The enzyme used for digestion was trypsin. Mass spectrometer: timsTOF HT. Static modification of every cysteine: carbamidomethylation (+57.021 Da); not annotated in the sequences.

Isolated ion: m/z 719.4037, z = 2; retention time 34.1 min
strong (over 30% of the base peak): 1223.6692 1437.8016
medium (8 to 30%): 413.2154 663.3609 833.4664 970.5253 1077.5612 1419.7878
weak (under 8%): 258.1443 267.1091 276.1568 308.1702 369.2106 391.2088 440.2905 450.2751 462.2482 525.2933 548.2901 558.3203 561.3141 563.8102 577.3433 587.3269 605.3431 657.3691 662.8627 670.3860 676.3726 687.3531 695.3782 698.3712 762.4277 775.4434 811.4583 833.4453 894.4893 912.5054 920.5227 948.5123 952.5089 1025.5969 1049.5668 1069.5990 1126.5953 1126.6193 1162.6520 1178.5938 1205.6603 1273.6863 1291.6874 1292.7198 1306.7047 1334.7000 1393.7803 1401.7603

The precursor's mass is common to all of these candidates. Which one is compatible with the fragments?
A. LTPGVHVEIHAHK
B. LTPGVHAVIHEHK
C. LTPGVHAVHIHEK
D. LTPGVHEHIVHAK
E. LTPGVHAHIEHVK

LTPGVHAVHIHEK, candidate C. The number of matched b and y ions is 11 for A, 16 for B, 19 for C, 10 for D and 12 for E.

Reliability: 99%
Assignments: 258.14 = y2-H2O, 267.11 = int HE, 276.16 = y2, 308.17 = int VHA, 369.21 = b4, 391.21 = int PGVH, 413.22 = y3, 450.28 = b5-H2O, 462.25 = int PGVHA, 561.31 = int PGVHAV, 563.81 = y10++, 577.34 = a6, 587.33 = b6-H2O, 605.34 = b6, 662.86 = y12++, 663.36 = y5, 676.37 = b7, 762.43 = y6, 775.44 = b8, 833.47 = y7, 894.49 = b9-H2O, 912.51 = b9, 952.51 = y8-H2O, 970.53 = y8, 1025.60 = b10, 1069.60 = y9, 1126.62 = y10, 1162.65 = b11, 1205.66 = y11-H2O, 1223.67 = y11, 1273.69 = b12-H2O, 1291.69 = b12, 1306.70 = y12-H2O, 1437.80 = prec